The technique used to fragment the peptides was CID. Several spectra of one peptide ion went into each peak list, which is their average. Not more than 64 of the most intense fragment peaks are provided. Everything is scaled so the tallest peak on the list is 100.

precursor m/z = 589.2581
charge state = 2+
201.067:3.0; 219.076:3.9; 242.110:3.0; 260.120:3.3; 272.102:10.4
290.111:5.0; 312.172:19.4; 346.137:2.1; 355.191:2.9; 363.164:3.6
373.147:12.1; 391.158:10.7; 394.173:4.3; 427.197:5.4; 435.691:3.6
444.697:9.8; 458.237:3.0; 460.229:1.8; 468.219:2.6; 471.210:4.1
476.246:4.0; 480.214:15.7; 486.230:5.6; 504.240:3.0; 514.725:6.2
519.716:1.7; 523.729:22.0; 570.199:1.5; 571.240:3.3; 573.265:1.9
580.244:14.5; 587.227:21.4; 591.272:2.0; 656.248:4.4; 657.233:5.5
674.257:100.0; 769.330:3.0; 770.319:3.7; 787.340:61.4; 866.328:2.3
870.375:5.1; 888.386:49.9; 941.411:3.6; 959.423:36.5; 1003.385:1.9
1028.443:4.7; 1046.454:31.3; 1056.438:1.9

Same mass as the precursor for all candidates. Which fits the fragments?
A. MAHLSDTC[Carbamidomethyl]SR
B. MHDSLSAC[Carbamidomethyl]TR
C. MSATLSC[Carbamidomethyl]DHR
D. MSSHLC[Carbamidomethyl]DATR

C

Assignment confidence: 0.99
Peak assignments: 674.257 (y5), 787.340 (y6), 888.386 (y7), 959.423 (y8), 1046.454 (y9), 523.729 (y9 2+), 587.227 (y4), 312.172 (y2), 480.214 (y8 2+), 580.244 (p-H2O 2+), 373.147 (b4-H2O), 391.158 (b4), 272.102 (b3-H2O), 444.697 (y7 2+), 514.725 (y9-H2O 2+), 486.230 (b5-H2O), 657.233 (y5-NH3), 427.197 (y3), 870.375 (y7-H2O), 290.111 (b3), 1028.443 (y9-H2O), 656.248 (y5-H2O), 394.173 (y6 2+), 471.210 (y8-H2O 2+), 476.246 (a5), 219.076 (b2), 770.319 (y6-NH3), 435.691 (y7-H2O 2+), 363.164 (a4), 941.411 (y8-H2O), 260.120 (internal-SAT), 769.330 (y6-H2O), 504.240 (b5), 201.067 (b2-H2O), 242.110 (internal-SAT-H2O), 866.328 (b8), 591.272 (b6), 1003.385 (b9), 573.265 (b6-H2O), 570.199 (y4-NH3)